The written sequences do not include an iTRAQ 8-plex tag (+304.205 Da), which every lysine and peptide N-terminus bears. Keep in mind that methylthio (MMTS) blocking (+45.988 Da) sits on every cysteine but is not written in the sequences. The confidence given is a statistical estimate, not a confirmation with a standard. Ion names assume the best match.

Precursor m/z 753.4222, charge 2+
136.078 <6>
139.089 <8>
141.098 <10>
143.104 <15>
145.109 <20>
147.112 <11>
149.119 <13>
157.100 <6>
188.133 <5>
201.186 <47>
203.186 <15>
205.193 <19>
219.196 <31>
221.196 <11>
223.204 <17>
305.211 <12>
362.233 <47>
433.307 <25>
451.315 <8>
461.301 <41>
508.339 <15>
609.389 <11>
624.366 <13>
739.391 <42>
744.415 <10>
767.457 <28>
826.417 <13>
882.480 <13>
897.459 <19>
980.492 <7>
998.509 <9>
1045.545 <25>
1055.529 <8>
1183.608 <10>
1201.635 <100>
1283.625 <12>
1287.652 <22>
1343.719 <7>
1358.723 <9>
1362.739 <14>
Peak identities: 305.211 tag ion, 362.233 b1, 433.307 a2, 451.315 y1, 461.301 b2, 508.339 y2, 609.389 y3, 624.366 b3, 739.391 b4, 744.415 prec-H2O^2+, 767.457 y5, 826.417 b5, 882.480 y6, 897.459 b6, 980.492 b7-H2O, 998.509 b7, 1045.545 y7, 1055.529 b8
Leading candidate: GVYDSATGK 99%
Mods: only the fixed ones
Molecular formula: C52[13C]14H108N16[15N]2O21
Calculated monoisotopic mass: 1504.8347 Da
Mass error: -3.2 ppm
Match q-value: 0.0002
Residues whose order the peaks leave open: none

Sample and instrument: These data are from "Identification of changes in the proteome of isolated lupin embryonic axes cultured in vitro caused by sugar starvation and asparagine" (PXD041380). The study covers Lupinus albus and Lupinus mutabilis. The study asks how sugar starvation and asparagine feeding change the proteome of lupin embryonic axes, with a focus on lipid breakdown, peroxisomes and autophagy. Embryonic axes of white lupin and Andean lupin were isolated from imbibed seeds and cultured for 96 h in the dark on Heller medium with or without 60 mM sucrose, each with or without 35 mM asparagine. Proteins were compared by multiplexed iTRAQ labelling in three independent experiments. The digestion used trypsin. The mass spectrometer was Q Exactive.